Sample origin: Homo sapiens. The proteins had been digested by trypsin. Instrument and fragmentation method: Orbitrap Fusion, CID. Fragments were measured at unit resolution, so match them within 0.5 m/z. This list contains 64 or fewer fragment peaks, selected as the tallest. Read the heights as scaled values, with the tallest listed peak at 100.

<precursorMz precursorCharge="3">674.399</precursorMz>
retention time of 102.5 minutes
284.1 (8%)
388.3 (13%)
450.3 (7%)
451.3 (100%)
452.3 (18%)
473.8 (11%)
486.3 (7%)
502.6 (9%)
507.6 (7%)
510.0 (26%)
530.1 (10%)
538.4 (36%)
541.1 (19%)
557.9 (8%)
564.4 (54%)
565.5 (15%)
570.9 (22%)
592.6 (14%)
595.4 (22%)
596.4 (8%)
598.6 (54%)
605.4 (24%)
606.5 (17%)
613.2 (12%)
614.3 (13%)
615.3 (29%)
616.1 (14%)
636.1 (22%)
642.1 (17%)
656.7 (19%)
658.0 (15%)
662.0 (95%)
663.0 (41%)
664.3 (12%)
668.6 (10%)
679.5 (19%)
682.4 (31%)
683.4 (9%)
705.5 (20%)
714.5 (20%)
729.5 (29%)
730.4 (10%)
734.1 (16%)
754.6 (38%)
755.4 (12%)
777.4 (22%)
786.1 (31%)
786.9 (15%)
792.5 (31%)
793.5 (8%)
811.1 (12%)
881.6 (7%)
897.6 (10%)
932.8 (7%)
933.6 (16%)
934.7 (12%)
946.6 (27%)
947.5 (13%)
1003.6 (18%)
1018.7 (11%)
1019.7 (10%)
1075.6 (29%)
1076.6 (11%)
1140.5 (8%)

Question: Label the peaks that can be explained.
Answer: y1 (451.3); y2 (564.4); y3 (679.5); y4 (792.5); y6 (1018.7); y6++ (510.0); y7 (1075.6); y7++ (538.4); y8++ (754.6); y9++ (811.1); y11+++ (598.6); b6 (946.6); b6++ (473.8); b7 (1003.6); b7++ (502.6); b9++ (615.3); b11++ (729.5); b12++ (786.1); a5 (486.3); parent-H2O+++ (668.6); y1 13C (452.3); y2 13C (565.5); y4 13C (793.5); b6 13C (947.5); y7 13C (1076.6)

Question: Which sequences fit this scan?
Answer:
1. VEGDLK[+304.2071]GPEIDIK[+304.2071]: firm, 99%

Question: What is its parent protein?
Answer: Neuroblast differentiation-associated protein AHNAK (AHNAK, Q09666), residues 4410 to 4422.

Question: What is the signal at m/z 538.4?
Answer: Assignment for m/z 538.4: y7++, i.e. the last 7 residues (GPEIDIK), charge 2+.

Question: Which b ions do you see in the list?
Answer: b6, b7, b9, b11 and b12.

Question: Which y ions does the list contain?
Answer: y1, y2, y3, y4, y6, y7, y8, y9 and y11.